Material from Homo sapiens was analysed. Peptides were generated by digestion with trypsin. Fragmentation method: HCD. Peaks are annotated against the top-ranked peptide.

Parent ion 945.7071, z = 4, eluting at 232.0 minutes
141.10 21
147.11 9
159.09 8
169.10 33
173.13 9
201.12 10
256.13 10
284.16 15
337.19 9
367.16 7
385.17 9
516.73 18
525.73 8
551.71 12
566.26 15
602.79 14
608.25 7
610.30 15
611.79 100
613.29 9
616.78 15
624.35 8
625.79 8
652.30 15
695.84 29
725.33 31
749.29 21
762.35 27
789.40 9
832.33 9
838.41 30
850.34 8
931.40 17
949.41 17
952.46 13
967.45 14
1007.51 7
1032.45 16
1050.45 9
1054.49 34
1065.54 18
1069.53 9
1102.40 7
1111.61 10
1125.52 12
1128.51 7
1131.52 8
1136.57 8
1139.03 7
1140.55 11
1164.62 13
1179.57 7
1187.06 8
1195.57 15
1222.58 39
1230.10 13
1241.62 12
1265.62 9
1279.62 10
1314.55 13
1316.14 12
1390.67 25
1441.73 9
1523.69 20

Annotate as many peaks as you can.
y1 +K (147.11), y6 (610.30), y7 +D (725.33), y8 +L (838.41), y9 +E (967.45), y10 +S (1054.49), y11 +A (1125.52), y12 +P (1222.58), y12(2+) (611.79), y14 +PA (1390.67), y14(2+) (695.84), y19(2+) (1007.51), y22(2+) +SEQ (1179.57), y23(2+) +T (1230.10), y24(2+) +A (1265.62), y25(2+) +T (1316.14), b7 (749.29), b8 +T (850.34), b9 +V (949.41), b10 +T (1050.45), b21(2+) (1139.03), b22(2+) +I (1195.57), b24(2+) +PA (1279.62), y12-18(2+) (602.79), b8-18 (832.33), b9-18 (931.40), b10-18 (1032.45), b11-18 (1131.52), b22-17(2+) (1187.06), int(PA-28) (141.10), int(PA) (169.10), int(VT-28) (173.13), int(VT) (201.12), int(PAS) (256.13), int(PAPA) (337.19), int(PASE) (385.17), int(PHIYI) (624.35)

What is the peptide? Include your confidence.
SPSSC(+57.02)MVTVTVTATSEQPHIYIPAPASELDSSSTTK, 98%

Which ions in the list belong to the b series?
b7, b8, b9, b10, b21, b22 and b24.